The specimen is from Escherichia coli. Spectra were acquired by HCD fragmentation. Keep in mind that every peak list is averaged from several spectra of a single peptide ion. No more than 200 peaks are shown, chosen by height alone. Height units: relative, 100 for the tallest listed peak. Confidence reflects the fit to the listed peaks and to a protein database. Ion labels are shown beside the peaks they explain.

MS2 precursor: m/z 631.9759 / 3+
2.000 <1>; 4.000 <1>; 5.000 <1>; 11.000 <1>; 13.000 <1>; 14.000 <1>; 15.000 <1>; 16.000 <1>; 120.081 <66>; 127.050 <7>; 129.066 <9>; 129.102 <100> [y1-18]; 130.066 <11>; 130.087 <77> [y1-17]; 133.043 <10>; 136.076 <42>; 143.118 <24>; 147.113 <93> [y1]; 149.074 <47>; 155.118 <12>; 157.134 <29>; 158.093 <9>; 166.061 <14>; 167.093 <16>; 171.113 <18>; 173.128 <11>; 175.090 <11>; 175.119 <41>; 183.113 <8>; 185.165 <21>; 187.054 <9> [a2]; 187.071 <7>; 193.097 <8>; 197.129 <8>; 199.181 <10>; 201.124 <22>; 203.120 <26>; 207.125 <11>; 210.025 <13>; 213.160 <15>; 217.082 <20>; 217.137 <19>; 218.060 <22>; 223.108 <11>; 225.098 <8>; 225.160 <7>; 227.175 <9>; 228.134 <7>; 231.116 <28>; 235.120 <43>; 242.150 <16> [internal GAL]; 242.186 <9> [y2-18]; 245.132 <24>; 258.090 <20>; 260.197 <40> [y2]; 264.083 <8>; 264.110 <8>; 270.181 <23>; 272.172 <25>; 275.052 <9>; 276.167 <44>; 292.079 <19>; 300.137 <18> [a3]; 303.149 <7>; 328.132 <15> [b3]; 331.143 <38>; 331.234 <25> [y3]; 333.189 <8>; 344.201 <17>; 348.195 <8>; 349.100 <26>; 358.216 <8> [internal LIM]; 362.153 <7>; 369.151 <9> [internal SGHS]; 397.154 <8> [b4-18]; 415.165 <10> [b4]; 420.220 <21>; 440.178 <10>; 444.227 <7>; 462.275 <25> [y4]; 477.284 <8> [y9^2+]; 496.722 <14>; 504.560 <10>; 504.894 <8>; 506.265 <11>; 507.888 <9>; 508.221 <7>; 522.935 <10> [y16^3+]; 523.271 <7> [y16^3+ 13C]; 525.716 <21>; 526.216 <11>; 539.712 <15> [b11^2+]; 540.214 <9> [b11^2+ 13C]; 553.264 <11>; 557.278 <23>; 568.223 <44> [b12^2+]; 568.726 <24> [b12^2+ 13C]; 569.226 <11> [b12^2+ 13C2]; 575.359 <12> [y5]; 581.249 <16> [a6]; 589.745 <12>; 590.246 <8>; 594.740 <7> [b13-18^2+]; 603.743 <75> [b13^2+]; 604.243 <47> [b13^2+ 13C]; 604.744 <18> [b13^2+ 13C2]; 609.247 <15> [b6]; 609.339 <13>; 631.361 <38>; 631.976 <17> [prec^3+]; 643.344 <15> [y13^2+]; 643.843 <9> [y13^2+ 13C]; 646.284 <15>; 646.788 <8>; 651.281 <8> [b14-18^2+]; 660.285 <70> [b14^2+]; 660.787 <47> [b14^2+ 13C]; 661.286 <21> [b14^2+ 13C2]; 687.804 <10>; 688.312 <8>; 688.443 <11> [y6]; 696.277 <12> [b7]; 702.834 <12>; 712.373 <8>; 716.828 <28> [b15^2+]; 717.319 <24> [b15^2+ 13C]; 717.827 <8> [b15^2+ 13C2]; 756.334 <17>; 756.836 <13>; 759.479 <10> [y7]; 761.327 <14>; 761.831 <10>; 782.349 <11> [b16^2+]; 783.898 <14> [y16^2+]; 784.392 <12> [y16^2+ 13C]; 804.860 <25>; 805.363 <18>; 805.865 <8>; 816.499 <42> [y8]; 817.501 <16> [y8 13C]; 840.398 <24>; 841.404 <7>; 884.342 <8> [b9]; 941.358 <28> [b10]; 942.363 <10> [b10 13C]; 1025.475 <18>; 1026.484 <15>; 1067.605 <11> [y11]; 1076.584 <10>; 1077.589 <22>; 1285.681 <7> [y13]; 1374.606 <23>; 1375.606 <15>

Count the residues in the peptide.
19 amino acid residues.

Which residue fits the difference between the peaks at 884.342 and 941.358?
Measured gap 57.016 versus residue mass 57.021: a match to glycine (G).

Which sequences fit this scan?
C(pyrocam)AISGHSMGGHGALIMALK
Confidence in the match: almost certain